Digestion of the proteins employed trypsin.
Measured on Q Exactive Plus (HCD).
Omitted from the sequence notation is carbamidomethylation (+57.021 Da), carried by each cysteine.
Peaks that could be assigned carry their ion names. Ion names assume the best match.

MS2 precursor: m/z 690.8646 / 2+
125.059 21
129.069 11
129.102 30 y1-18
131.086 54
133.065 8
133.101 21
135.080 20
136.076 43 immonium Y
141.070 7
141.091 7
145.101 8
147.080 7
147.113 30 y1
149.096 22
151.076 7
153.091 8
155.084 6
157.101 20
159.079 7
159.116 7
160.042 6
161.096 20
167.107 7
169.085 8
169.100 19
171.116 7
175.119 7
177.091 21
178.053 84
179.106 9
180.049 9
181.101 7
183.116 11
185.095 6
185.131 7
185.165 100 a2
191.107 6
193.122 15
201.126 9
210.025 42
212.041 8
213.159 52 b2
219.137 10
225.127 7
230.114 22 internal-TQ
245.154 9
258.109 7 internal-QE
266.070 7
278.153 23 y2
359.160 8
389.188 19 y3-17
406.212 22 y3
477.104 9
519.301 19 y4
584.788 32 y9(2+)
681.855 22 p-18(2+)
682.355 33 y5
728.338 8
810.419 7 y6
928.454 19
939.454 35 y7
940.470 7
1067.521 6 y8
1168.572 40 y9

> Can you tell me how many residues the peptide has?
11 residues.

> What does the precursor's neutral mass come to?
1379.715 Da, i.e. (m/z − 1.00728) × 2.

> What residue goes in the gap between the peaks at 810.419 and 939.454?
The gap equals 129.035 and corresponds to glutamate (E), which has a residue mass of 129.043.

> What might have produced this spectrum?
{"VITQEQYLQMK": "99%"}

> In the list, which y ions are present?
y1, y2, y3, y4, y5, y6, y7, y8 and y9.

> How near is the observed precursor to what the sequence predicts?
A theoretical m/z of 690.8632 puts the error at +2.0 ppm.

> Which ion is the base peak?
m/z 185.165 is labelled a2, which refers to the first 2 residues (VI), charge 1+, minus CO.

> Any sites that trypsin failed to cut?
No site was missed.